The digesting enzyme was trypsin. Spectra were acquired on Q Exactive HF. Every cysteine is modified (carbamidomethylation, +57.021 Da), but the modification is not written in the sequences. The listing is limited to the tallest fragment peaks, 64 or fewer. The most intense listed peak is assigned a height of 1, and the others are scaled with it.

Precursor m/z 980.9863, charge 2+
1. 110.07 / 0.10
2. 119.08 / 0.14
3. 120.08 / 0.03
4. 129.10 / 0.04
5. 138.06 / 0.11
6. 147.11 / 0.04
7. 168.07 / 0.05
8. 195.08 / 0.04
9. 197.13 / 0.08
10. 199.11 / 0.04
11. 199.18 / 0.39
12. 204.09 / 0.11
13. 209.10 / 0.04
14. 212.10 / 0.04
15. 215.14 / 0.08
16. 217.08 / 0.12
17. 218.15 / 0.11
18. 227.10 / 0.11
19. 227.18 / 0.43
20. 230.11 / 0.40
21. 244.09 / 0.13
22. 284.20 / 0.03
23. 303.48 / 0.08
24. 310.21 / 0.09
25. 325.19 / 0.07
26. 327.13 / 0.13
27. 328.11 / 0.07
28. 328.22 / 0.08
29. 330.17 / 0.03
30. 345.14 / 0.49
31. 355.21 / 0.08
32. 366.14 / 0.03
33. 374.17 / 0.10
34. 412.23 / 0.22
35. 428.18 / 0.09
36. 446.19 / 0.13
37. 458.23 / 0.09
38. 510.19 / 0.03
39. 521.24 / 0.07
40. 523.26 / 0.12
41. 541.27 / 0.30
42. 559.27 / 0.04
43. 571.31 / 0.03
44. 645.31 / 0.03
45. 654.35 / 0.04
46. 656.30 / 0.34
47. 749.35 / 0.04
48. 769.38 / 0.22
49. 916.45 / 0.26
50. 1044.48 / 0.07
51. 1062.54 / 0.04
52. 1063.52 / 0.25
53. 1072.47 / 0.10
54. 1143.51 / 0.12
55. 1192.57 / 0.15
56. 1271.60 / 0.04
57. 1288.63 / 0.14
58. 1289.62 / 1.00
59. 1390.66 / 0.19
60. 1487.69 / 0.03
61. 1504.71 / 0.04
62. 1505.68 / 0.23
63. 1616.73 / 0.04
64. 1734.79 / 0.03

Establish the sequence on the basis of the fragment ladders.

Precursor at m/z 980.9863 and 2+, hence neutral mass 1959.958 Da.

From the C-terminus, the y series, with water plus one proton (19.018) as its origin:
y1 147.11: +128.09 = K
y2 218.15: +71.04 = A
y3 355.21: +137.06 = H
y4 412.23: +57.02 = G
y5 541.27: +129.04 = tentatively E
y6 656.30: +115.03 = D
y7 769.38: +113.08 = L/I
y8 916.45: +147.07 = F
y9 1063.52: +147.07 = F
y11 1289.62: +226.10 = perhaps E + P (order unknown)
y12 1390.66: +101.04 = T
y13 1505.68: +115.02 = D
y15 1734.79: +229.11 = perhaps Q + T (order unknown)
Step from the final y ion to the whole peptide (MH+): 226.18 = tentatively L/I + L/I

b ions read from the N-terminal end; the starting point is a proton (1.007):
b2 227.18: +226.17 = tentatively L/I + L/I
b3 328.22: +101.04 = T
b5 571.31: +243.09 = perhaps D + Q, or E + N, or G + W (order unknown)

Joining the ladders at b 328.22 and y 1505.68: 128.07 = Q

From these steps alone: [gap 226.17]TQDT[gap 226.10]FFLD[gap 129.04]GHAK. Mass does not tell L from I, so L stands for either.

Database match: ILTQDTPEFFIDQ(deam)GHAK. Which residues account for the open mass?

The gap of 226.17 is IL, calculated 226.168.
The gap of 226.10 is PE, calculated 226.095.
The gap of 129.04 is Q(deam), calculated 129.043.
Its calculated mass is 1959.958 Da, and the precursor gives 1959.958.

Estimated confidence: 0.99
Ion assignments: y11 (1289.62), int(TQD) (345.14), b2 (227.18), int(TQ) (230.11), a2 (199.18), y6 (656.30), y5 (541.27), y8 (916.45), y9 (1063.52), y13 (1505.68), y4 (412.23), y7 (769.38), y12 (1390.66), b11-NH3 (1288.63), int(TQDT) (446.19), int(QD) (244.09), int(TQD-H2O) (327.13), int(DT) (217.08), y9-H2O^2 (523.26), int(PE) (227.10), y2 (218.15), int(PEF) (374.17), H immonium (110.07), b3-H2O (310.21), int(LTQD) (458.23), int(LT-H2O) (197.13), y3 (355.21), int(LT) (215.14), b3 (328.22), int(PEFF) (521.24), int(TQ-H2O) (212.10), y1 (147.11), y14-NH3 (1616.73), int(TP) (199.11), int(PEFFID) (749.35), y11-H2O (1271.60), b6-H2O (654.35), y1-H2O (129.10), int(HA) (209.10), y13-H2O (1487.69), y11^2 (645.31), y15 (1734.79), F immonium (120.08), b5 (571.31)